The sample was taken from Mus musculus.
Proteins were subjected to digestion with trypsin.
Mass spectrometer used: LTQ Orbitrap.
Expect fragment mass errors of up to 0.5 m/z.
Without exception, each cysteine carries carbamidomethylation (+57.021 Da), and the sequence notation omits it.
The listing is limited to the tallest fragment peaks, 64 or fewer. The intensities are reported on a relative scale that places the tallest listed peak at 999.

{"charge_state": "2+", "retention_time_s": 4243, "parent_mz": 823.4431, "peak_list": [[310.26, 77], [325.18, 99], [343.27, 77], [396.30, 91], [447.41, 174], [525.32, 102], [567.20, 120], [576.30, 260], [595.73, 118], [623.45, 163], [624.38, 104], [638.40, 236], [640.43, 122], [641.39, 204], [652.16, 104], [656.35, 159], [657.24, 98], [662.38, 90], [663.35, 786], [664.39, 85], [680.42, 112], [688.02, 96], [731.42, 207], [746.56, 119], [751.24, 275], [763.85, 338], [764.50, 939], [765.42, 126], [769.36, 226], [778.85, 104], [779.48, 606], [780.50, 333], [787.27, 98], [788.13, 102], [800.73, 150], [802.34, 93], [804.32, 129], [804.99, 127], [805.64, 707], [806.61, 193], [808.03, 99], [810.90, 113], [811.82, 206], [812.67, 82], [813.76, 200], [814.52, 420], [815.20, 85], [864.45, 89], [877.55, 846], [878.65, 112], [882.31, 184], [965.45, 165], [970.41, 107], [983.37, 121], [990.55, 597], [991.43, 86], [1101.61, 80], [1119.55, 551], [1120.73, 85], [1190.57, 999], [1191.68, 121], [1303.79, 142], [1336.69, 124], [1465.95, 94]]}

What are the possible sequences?
ALSAIAELLTSEHER[Label:13C(6)] (99%)

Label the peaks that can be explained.
310.26 is y2, 325.18 is b4-H2O, 343.27 is b4, 447.41 is y3, 576.30 is y4, 638.40 is b7-H2O, 656.35 is b7, 663.35 is y5, 664.39 is y5 isotope, 688.02 is y12(2+), 731.42 is y13(2+), 764.50 is y6, 765.42 is y6 isotope, 769.36 is b8, 788.13 is y14(2+), 814.52 is precursor-H2O(2+), 864.45 is b9-H2O, 877.55 is y7, 878.65 is y7 isotope, 965.45 is b10-H2O, 990.55 is y8, 991.43 is y8 isotope, 1101.61 is y9-H2O, 1119.55 is y9, 1120.73 is y9 isotope, 1190.57 is y10, 1191.68 is y10 isotope, 1303.79 is y11, 1336.69 is b13, 1465.95 is b14

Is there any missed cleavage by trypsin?
No.